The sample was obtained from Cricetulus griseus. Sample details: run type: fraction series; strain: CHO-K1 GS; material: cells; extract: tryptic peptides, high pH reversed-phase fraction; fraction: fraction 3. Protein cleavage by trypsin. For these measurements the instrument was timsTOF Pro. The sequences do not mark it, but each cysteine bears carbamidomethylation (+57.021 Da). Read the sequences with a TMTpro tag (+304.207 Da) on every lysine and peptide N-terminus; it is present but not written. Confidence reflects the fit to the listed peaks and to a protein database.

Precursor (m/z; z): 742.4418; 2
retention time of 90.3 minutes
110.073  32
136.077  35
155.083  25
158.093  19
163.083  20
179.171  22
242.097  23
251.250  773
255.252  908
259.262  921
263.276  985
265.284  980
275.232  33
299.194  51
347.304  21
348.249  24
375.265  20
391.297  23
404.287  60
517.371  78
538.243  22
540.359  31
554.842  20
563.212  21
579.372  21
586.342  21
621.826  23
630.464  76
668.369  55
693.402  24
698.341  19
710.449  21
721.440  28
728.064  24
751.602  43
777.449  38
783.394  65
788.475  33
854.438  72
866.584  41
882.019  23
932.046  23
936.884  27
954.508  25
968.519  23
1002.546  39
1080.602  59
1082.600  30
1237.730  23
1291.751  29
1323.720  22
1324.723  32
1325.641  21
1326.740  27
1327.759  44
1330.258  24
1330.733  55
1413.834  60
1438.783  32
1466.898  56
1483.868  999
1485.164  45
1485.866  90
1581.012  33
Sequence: VIIADCGK [0.65]
Neutral mass: 1482.869 Da
Labelled peaks: 404.287 b1 | 517.371 b2 | 668.369 y3 | 783.394 y4 | 854.438 y5 | 1080.602 y7